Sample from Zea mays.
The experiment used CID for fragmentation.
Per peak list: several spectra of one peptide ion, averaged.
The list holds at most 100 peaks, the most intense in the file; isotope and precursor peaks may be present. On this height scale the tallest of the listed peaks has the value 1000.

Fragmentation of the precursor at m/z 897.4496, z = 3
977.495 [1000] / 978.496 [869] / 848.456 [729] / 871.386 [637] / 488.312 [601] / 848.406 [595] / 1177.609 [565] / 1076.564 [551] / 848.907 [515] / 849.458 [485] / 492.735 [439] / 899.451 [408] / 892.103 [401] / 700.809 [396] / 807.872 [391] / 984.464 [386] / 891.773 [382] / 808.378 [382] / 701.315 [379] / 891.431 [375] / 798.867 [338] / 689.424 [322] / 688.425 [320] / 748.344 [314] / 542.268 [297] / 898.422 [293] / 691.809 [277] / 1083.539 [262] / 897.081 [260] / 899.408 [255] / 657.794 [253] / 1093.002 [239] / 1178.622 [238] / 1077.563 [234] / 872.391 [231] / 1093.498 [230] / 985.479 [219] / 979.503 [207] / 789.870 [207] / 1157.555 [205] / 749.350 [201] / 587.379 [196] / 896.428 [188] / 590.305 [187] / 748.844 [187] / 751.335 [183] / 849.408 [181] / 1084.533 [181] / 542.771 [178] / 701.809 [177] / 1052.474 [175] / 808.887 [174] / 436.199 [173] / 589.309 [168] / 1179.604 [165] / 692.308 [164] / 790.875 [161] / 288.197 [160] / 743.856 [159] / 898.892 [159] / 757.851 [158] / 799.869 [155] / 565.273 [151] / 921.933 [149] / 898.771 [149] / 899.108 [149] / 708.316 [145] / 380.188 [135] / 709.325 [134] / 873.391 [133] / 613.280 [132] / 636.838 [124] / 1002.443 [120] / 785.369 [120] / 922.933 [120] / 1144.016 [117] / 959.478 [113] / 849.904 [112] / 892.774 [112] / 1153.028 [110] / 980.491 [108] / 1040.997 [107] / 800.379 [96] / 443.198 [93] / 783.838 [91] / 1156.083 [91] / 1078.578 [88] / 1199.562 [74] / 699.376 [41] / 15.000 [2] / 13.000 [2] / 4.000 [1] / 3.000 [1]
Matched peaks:
* 288.197 = y2
* 380.188 = b3
* 436.199 = b8++
* 488.312 = y4
* 492.735 = b9++
* 542.268 = b10++
* 542.771 = b10++ iso1
* 587.379 = y5
* 589.309 = y10++
* 636.838 = y11-H2O++
* 688.425 = y6
* 691.809 = b13-H2O++
* 692.308 = b13-H2O++ iso1
* 700.809 = b13++
* 701.315 = b13++ iso1
* 701.809 = b13++ iso2
* 708.316 = b7
* 709.325 = b7 iso1
* 748.344 = b14-H2O++
* 748.844 = b14-H2O++ iso1
* 749.350 = b14-H2O++ iso2
* 798.867 = b15-H2O++
* 807.872 = b15++
* 808.378 = b15++ iso1
* 808.887 = b15++ iso2
* 848.406 = b16-H2O++
* 848.456 = y7
* 848.907 = b16-H2O++ iso1
* 849.408 = b16-H2O++ iso2
* 849.458 = y7 iso1
* 849.904 = b16-H2O++ iso3
* 871.386 = b8
* 872.391 = b8 iso1
* 873.391 = b8 iso2
* 891.431 = parent-H2O+++
* 891.773 = parent-H2O+++ iso1
* 892.103 = parent-H2O+++ iso2
* 921.933 = b17++
* 959.478 = y8-H2O
* 977.495 = y8
* 978.496 = y8 iso1
* 979.503 = y8 iso2
* 980.491 = y8 iso3
* 984.464 = b9
* 985.479 = b9 iso1
* 1052.474 = b19++
* 1076.564 = y9
* 1077.563 = y9 iso1
* 1078.578 = y9 iso2
* 1083.539 = b10
* 1084.533 = b10 iso1
* 1093.002 = b20-H2O++
* 1093.498 = b20-H2O++ iso1
* 1177.609 = y10
* 1178.622 = y10 iso1
Proposed peptides:
1) HELPSSGYLVDDSLTVEC[+57.0215]TVTVLR [0.99]
Formula: C116H188N30O41S
Monoisotopic mass: 2689.3269 Da
Bond coverage: 14 of 23